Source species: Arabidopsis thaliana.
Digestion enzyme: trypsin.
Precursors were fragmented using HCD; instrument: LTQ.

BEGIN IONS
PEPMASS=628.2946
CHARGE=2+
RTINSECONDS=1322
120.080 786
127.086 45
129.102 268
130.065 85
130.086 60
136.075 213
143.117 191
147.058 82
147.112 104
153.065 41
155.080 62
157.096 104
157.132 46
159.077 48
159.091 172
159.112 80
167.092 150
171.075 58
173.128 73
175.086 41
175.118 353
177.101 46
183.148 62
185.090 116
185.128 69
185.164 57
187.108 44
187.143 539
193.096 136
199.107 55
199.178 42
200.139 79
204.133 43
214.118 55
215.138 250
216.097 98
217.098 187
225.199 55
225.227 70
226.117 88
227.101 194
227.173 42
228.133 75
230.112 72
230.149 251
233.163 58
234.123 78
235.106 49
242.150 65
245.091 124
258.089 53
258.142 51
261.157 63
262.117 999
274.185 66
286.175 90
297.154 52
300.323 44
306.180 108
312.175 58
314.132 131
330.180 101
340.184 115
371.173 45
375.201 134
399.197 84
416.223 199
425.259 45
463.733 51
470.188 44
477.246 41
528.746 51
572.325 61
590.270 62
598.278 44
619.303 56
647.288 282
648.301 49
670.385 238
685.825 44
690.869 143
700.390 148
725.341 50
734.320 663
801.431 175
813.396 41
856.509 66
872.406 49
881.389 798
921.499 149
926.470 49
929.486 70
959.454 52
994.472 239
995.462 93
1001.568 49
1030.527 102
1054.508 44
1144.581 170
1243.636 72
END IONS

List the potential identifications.
#1 FNIFSGC[+71.0371]PSGR (90%)

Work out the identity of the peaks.
175.118,y1+ +R
416.223,y4+ +PSG
590.270,y5+ +C[+71.0371]
647.288,y6+ +G
734.320,y7+ +S
881.389,y8+ +F
994.472,y9+ +I
262.117,b2+ +FN
375.201,b3+ +I
399.197,y4-NH3+
245.091,b2-NH3+
234.123,a2+
120.080,imm(F)

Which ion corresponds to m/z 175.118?
At m/z 175.118: y1+, corresponding to the last residue (R), charge 1+.

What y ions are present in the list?
y1, y4, y5, y6, y7, y8 and y9.

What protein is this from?
T-complex protein 1 subunit eta (CCT7, Q9SF16), residues 361 to 371.